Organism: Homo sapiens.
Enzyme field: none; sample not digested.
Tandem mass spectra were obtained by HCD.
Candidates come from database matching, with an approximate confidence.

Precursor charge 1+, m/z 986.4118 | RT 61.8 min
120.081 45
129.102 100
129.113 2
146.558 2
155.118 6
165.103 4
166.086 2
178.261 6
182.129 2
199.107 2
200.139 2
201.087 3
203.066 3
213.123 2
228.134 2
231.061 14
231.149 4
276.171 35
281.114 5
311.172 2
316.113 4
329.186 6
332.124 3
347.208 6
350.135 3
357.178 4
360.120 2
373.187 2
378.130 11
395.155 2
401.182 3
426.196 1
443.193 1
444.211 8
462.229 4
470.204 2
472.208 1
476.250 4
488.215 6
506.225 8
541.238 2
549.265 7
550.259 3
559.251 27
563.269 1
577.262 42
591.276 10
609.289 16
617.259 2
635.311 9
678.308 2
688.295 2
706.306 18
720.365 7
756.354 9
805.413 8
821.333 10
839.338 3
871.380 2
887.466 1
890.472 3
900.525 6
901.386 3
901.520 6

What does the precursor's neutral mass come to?
Using (m/z − 1.00728) × 1, the mass is 985.405 Da.

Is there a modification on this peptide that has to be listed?
Nope.

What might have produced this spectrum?
DDFKAEDF
Estimated confidence: 99%

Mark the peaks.
120.081 = Imm-F; 577.262 = b5; 276.171 = FK internal; 559.251 = b5-H2O; 706.306 = b6; 609.289 = y5; 231.061 = b2; 378.130 = b3; 821.333 = b7; 591.276 = y5-H2O; 756.354 = y6; 506.225 = b4; 444.211 = KAED internal; 549.265 = a5; 347.208 = FKA internal; 488.215 = b4-H2O; 281.114 = y2; 316.113 = AED internal; 476.250 = FKAE internal; 203.066 = a2; 201.087 = AE internal; 350.135 = a3; 678.308 = a6; 166.086 = y1; 688.295 = b6-H2O; 200.139 = KA internal; 871.380 = y7

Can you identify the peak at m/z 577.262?
mz=577.262; ion=b5; description=the first 5 residues (DDFKA), charge 1+